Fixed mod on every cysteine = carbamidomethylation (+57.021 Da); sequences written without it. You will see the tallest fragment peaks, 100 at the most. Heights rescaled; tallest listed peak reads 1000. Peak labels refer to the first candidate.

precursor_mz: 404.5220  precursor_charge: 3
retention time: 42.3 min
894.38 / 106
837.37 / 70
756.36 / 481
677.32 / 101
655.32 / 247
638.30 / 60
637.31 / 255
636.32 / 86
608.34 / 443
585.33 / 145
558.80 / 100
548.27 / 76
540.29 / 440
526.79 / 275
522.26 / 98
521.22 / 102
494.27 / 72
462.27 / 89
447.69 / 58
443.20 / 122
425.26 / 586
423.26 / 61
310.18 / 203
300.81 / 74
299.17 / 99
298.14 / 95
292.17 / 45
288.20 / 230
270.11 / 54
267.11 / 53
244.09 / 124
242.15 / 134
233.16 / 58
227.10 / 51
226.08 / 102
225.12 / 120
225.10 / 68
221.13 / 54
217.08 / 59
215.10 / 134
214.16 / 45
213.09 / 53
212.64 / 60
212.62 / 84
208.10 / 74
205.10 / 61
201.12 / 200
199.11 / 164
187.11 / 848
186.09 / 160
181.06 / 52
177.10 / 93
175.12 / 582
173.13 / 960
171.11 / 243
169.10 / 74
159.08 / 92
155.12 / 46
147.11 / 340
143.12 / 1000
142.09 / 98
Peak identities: y1 = 147.11 | y2 = 310.18 | y5 = 677.32 | y7 = 894.38 | y7++ = 447.69 | y8++ = 521.22 | b2 = 171.11 | y2-H2O = 292.17 | a2 = 143.12
Best hit: AVFGCHETYK, probability 99%
PTMs: only the fixed ones; Chemical formula: C54H78N14O16S; Theoretical neutral mass: 1210.5441 Da; Source protein: Beta-2-glycoprotein 1 (Apoh, P26644); Residues: 182-191; Measured neutral mass: 1210.544 Da; Order not fixed by the main ion series: A1-V2, G4-C5, H6-T8

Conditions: The analysed material came from Rattus norvegicus. Sample details: strain: Sprague-Dawley; material: liver; treatment: disulfiram; dose: 100 mg/kg body weight; medium: standard diet; time: 12 weeks. Digestion of the proteins employed trypsin. Instrument and fragmentation method: Q Exactive, HCD.